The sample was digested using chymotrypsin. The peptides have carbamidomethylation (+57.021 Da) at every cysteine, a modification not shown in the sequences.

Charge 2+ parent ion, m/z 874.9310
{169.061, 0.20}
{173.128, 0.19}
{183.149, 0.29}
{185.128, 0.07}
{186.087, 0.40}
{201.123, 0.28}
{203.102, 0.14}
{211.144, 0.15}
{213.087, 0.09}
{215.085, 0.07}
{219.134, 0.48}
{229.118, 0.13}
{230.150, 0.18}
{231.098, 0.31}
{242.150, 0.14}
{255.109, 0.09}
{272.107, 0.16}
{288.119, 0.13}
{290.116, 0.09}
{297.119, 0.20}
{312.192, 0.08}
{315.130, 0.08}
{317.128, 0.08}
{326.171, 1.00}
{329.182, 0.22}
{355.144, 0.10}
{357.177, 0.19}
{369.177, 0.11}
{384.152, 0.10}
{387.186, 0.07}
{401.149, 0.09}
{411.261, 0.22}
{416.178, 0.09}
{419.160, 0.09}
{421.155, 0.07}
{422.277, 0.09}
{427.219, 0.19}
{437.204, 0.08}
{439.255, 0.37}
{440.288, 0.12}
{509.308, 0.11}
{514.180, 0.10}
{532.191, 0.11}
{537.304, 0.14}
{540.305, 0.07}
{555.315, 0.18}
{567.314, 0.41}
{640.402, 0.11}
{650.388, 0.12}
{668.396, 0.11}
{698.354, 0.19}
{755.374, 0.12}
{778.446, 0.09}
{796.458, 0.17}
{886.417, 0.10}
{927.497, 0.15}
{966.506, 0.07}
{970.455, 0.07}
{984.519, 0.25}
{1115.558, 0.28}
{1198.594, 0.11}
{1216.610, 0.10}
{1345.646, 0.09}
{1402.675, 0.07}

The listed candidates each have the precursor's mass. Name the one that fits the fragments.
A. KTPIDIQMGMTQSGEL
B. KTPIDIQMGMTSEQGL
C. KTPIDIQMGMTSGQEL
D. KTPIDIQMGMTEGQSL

Option D. For the b and y ions, the match counts are 9 for A, 9 for B, 9 for C and 12 for D.

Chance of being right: 99%
Peak annotations: 326.171 is internal-PID; 219.134 is y2; 567.314 is internal-PIDIQ; 439.255 is internal-PIDI; 1115.558 is b10; 201.123 is y2-H2O; 984.519 is b9; 329.182 is y3-H2O; 297.119 is internal-EGQ-H2O; 698.354 is internal-PIDIQM; 357.177 is internal-DIQ; 427.219 is internal-TPID; 230.150 is b2; 555.315 is b5; 796.458 is b7; 272.107 is internal-GMT-H2O; 927.497 is b8; 537.304 is b5-H2O; 288.119 is internal-TEG; 650.388 is b6-H2O; 440.288 is b4; 668.396 is b6; 640.402 is a6; 1198.594 is b11-H2O; 1216.610 is b11; 422.277 is b4-H2O; 416.178 is internal-TEGQ; 778.446 is b7-H2O; 1345.646 is b12; 419.160 is internal-GMTE; 290.116 is internal-GMT; 317.128 is internal-QMG; 312.192 is internal-TPI; 315.130 is internal-EGQ; 1402.675 is b13; 966.506 is b9-H2O; 387.186 is y4-NH3; 421.155 is internal-MGMT